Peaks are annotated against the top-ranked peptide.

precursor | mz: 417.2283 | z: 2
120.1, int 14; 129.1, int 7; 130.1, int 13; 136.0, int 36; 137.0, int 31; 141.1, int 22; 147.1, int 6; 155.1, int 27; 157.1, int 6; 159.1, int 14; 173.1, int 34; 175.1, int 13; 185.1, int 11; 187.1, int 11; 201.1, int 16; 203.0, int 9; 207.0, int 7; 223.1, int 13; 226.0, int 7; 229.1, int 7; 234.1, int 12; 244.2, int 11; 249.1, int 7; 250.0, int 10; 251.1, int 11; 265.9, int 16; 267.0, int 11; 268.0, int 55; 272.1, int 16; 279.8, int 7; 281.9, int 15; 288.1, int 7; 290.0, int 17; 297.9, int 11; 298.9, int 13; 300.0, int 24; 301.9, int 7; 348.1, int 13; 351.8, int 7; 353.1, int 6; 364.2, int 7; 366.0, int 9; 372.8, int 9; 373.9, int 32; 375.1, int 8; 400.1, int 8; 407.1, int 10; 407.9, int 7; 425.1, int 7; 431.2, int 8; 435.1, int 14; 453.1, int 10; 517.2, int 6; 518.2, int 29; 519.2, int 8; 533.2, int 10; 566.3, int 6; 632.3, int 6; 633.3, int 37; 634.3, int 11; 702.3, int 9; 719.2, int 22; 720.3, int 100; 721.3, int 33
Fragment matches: 155.1 = y1, 268.0 = y2, 431.2 = y3, 518.2 = y4, 633.3 = y5, 720.3 = y6, 201.1 = b2, 566.3 = b5, 702.3 = y6-H2O, 173.1 = a2, 288.1 = a3, 136.0 = immonium Y, 519.2 = y4 isotope, 634.3 = y5 isotope, 721.3 = y6 isotope
Top candidate: LSDSYLK[Label:13C(6)15N(2)] (prob. 0.99)
Modifications: a heavy SILAC label on K7; Monoisotopic mass: 832.4422 Da; Precursor error: -0.2 ppm; Share of listed intensity explained: 42%; Bond coverage: 6 of 6; Organism: Saccharomyces cerevisiae; Measured neutral mass: 832.442 Da

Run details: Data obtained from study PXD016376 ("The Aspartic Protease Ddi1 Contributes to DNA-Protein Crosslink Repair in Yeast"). This sample is of Saccharomyces cerevisiae origin. Sample conditions: material: chromatin fraction. Enzyme used for proteolysis: trypsin. The instrument was Orbitrap Fusion, and the fragmentation method was HCD. Fragment tolerance: 0.5 m/z.